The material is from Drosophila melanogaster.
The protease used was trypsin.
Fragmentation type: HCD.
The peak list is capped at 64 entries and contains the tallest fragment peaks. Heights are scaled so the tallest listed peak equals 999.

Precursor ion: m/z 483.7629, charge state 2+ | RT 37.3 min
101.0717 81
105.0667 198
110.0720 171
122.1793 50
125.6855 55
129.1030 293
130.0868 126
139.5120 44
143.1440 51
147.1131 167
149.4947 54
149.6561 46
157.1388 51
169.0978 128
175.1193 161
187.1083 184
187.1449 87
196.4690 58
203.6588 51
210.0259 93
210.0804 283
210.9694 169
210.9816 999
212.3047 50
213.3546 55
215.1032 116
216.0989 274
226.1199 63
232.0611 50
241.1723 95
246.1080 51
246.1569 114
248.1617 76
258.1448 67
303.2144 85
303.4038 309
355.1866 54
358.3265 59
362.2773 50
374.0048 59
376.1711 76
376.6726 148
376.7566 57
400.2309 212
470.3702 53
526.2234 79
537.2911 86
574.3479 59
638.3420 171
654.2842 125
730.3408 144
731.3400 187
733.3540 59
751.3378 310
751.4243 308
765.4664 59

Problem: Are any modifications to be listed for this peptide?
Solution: No.

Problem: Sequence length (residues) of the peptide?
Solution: The peptide is 8 residues long.

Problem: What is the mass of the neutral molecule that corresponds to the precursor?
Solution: From (m/z − 1.00728) × 2 we get 965.511 Da.

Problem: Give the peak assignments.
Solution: 101.0717 [imm. Q], 110.0720 [imm. H], 175.1193 [y1], 216.0989 [b2], 400.2309 [y3], 537.2911 [y4], 638.3420 [y5], 751.4243 [y6]

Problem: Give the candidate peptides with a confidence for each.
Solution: SQLTHPQR [99%]

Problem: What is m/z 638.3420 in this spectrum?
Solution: m/z 638.3420: y5, the last 5 residues (THPQR), charge 1+.

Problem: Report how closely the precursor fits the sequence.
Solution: Calculated m/z: 483.7594; error: +7.2 ppm.